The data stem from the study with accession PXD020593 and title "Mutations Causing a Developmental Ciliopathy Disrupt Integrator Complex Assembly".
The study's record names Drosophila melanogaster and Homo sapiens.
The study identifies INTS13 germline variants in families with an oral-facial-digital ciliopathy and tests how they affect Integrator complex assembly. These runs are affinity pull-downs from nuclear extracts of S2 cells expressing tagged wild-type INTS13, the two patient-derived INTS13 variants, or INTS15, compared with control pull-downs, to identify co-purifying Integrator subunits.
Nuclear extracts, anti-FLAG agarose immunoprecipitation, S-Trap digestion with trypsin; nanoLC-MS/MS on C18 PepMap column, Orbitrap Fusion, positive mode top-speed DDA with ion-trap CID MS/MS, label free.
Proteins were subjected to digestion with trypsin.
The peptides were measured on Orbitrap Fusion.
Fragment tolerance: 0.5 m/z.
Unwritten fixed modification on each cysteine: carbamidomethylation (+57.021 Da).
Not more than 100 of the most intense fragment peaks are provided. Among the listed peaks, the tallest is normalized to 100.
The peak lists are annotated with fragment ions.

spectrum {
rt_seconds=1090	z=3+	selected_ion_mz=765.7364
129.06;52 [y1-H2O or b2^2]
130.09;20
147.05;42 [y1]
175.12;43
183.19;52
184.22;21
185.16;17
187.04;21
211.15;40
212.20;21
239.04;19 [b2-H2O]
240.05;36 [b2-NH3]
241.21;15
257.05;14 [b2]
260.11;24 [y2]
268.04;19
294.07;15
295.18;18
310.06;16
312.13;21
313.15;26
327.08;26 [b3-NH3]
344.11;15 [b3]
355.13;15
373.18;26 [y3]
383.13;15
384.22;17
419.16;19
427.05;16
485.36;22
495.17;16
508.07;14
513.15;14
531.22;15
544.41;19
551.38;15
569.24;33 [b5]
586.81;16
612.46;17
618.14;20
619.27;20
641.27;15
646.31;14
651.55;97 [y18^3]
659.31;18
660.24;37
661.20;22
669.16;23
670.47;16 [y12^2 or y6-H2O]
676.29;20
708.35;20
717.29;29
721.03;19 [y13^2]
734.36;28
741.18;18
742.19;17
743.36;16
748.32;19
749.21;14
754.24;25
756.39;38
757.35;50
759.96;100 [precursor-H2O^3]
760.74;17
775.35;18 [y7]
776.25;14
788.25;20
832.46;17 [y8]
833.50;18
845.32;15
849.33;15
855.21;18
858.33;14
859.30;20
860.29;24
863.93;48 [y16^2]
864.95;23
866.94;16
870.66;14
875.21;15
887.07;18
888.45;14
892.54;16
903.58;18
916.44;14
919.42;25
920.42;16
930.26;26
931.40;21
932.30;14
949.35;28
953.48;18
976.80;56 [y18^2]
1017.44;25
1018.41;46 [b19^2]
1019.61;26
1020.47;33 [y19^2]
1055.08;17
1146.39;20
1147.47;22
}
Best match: QQSPQGTQTQLEHGSTTIILK
Chance of being right: 99%
Modifications: none | Calculated mass: 2294.1866 Da | Error: +0.3 ppm | Bond coverage: 9 of 20 | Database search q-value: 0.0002 | Species: Drosophila melanogaster | Precursor neutral mass: 2294.187 Da | Residues whose order the peaks leave open: P4-Q5, G6-Q8, T9-H13, S15-I18